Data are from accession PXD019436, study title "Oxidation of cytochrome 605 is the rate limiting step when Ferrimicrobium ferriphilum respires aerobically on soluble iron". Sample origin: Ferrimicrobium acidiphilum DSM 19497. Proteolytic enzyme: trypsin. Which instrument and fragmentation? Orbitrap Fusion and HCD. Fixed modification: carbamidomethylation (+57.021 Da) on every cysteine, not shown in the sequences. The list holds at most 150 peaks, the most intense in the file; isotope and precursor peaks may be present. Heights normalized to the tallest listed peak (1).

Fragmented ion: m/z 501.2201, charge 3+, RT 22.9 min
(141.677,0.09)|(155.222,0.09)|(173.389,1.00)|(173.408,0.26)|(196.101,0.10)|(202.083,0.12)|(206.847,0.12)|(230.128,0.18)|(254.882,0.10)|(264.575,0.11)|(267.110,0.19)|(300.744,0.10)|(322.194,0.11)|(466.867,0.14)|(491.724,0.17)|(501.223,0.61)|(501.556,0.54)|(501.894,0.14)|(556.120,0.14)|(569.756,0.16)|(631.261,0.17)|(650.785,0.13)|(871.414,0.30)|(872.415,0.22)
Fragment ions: 501.223 p+++; 501.556 p+++ isotope; 871.414 y7+; 872.415 y7+ isotope; 230.128 y3++; 491.724 y8-H2O++; 631.261 b5+; 501.894 p+++ 2nd isotope; 650.785 y10++; 202.083 b2+; 322.194 y2+
Best hit: SNYHEPEADHFR (90%)
Mods: none
Formula: C65H88N20O22
Calculated monoisotopic mass: 1500.6382 Da
Explained intensity: 51%
Bonds covered: 4 of 11
Protein match: VWA domain containing CoxE-like protein (FEAC_00490, A0A0D8FYG1)
Residues: 380-391
Species: Ferrimicrobium acidiphilum
Observed mass: 1500.638 Da
Order not shown by the fragments: S1-N2, Y3-E5, P6-D9, F11-R12